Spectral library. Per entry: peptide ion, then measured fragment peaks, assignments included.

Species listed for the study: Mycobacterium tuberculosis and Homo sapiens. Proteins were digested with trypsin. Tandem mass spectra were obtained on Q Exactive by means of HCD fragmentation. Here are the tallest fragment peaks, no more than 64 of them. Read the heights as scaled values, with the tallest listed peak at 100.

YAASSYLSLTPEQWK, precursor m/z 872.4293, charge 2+
120.080;5, 129.102;6 <y1-H2O>, 130.086;4 <y1-NH3>, 136.075;64 <Y immonium>, 143.117;5,
147.112;8 <y1>, 159.076;6 <internal-AS>, 159.091;6 <W immonium>, 173.128;4 <internal-LS-CO>, 201.123;6 <internal-LS>,
207.112;42 <a2>, 212.102;5 <internal-AAS-H2O>, 223.107;5 <internal-SY-CO>, 227.102;8 <internal-PE>, 228.096;6,
230.112;4 <internal-AAS>, 235.107;66 <b2>, 251.102;6 <internal-SY>, 261.122;5, 266.149;6,
284.161;4, 299.137;4, 302.114;4, 304.129;5, 306.143;17 <b3>,
320.123;11 <internal-SSY-H2O>, 333.191;16 <y2>, 338.133;5 <internal-SSY>, 339.078;5, 346.175;4 <internal-SYL-H2O>,
348.154;6, 355.160;29 <internal-PEQ>, 364.188;4 <internal-SYL>, 371.205;4, 375.165;7 <b4-H2O>,
391.160;10, 393.175;4 <b4>, 433.208;5, 443.238;10 <y3-H2O>, 444.229;12,
456.207;6 <internal-TPEQ>, 461.248;13 <y3>, 462.197;8 <b5-H2O>, 467.188;6, 480.208;4 <b5>,
513.246;6, 541.237;9 <internal-PEQW>, 590.293;5 <y4>, 625.257;5 <b6-H2O>, 669.334;5 <y5-H2O>,
670.316;5 <y5-NH3>, 687.343;100 <y5>, 770.406;12, 788.391;37 <y6>, 901.475;15 <y7>,
913.459;21, 988.506;47 <y8>, 1060.529;7, 1101.589;27 <y9>, 1228.647;5,
1264.653;12 <y10>, 1351.683;8 <y11>, 1438.714;7 <y12>, 1509.764;4 <y13>
Assignment confidence: 0.99

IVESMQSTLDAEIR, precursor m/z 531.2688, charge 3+
101.071;31 <Q immonium>, 102.055;10 <E immonium>, 104.053;36 <M immonium>, 120.080;43, 129.102;22,
130.086;8, 131.081;10, 136.075;26, 143.081;12, 143.117;58,
147.112;12, 158.092;9 <y1-NH3>, 159.076;13, 159.091;16, 166.085;8,
171.076;9, 171.112;19, 173.128;15, 175.118;56 <y1>, 185.164;82 <a2>,
187.143;41 <internal-TL-CO>, 191.084;8, 198.086;8 <internal-QS-H2O>, 199.070;10, 199.180;14,
201.123;19 <internal-VE-CO>, 213.159;44 <b2>, 215.138;13 <internal-TL>, 216.096;11 <internal-QS>, 228.133;20,
229.118;13 <internal-VE>, 260.105;10 <internal-MQ>, 271.175;12 <y2-NH3>, 272.171;14, 281.123;8,
288.202;55 <y2>, 312.099;8, 313.222;10, 330.110;11, 342.204;9 <b3>,
347.137;8 <internal-SMQ>, 411.221;8 <b4-H2O>, 417.246;11 <y3>, 429.238;8, 432.226;15,
488.281;57 <y4>, 522.298;9, 536.284;12, 542.263;8 <b5-H2O>, 560.283;8,
603.307;100 <y5>, 632.337;8, 634.349;17, 649.375;10, 659.361;9,
716.391;46 <y6>, 721.381;73, 733.344;8, 817.439;19 <y7>, 844.484;11,
846.421;12, 868.448;20, 891.487;24, 904.470;25 <y8>
Assignment confidence: 0.99

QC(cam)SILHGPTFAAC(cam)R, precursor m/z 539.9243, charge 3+
101.071;13 <a1>, 102.055;10, 104.053;7, 110.071;62 <H immonium>, 116.070;6,
120.081;100 <F immonium>, 127.086;6, 129.066;22, 129.102;36, 130.086;18,
136.075;37, 143.118;14, 147.112;19, 157.133;14, 159.091;10,
171.112;7, 173.128;18, 175.119;26 <y1>, 177.102;7, 183.148;19,
185.092;9, 185.164;19, 186.087;10, 187.144;13, 191.117;10,
195.087;10 <y3-NH3 2+>, 199.107;7, 201.123;10, 203.102;13, 211.144;17,
213.159;8, 215.137;7, 219.112;7, 223.154;9, 227.102;11,
251.147;12, 263.138;21, 272.069;8 <b2-NH3>, 326.171;11, 341.217;7,
356.141;11, 406.185;10 <y3>, 456.316;9, 457.210;8, 471.201;7 <b4-H2O>,
477.221;18 <y4>, 489.236;9 <b9-NH3 2+>, 508.740;12 <y9 2+>, 556.278;9 <y10-H2O 2+>, 570.291;7,
579.286;9, 584.283;15 <b5-H2O>, 624.289;16 <y5>, 671.405;6, 673.361;7,
692.365;7, 725.340;11 <y6>, 765.417;8, 774.411;6, 793.421;21,
822.392;12 <y7>, 879.407;31 <y8>, 880.399;11, 925.468;8
Assignment confidence: 0.99

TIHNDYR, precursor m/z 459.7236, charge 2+
101.071;10, 110.071;81 <H immonium>, 112.087;4 <R-NH3 immonium>, 115.087;3, 116.070;2,
127.086;8, 129.102;4, 136.075;9 <Y immonium>, 138.066;3, 142.122;6,
143.117;5, 147.112;2, 155.081;3, 155.093;2, 157.108;2 <y1-H2O>,
158.092;6 <y1-NH3>, 166.060;3, 169.133;2, 175.118;20 <y1>, 187.144;66 <a2>,
206.092;4, 207.087;4, 215.138;2 <b2>, 223.155;2 <internal-IH-CO>, 226.118;2,
230.077;3 <internal-ND>, 234.123;1, 235.082;3, 251.103;1, 251.149;4 <internal-IH>,
252.108;12 <internal-HN>, 261.199;1, 279.145;1, 290.161;4, 316.068;1,
321.155;8 <y2-NH3>, 334.186;3 <b3-H2O>, 338.181;100 <y2>, 344.145;4 <y5-NH3 2+>, 349.124;8,
350.112;2, 352.197;6 <b3>, 352.658;31 <y5 2+>, 367.135;18 <internal-HND>, 369.223;2,
393.139;2 <internal-NDY>, 416.261;1, 436.179;1 <y3-NH3>, 437.242;2, 453.207;5 <y3>,
480.221;1 <internal-IHND>, 501.271;2, 502.203;2, 530.196;3 <internal-HNDY>, 550.224;5 <y4-NH3>,
556.787;2, 565.302;3, 567.250;28 <y4>, 578.220;3, 581.263;2 <b5>,
605.337;2, 613.827;14, 687.282;4 <y5-NH3>, 704.309;32 <y5>
Assignment confidence: 0.99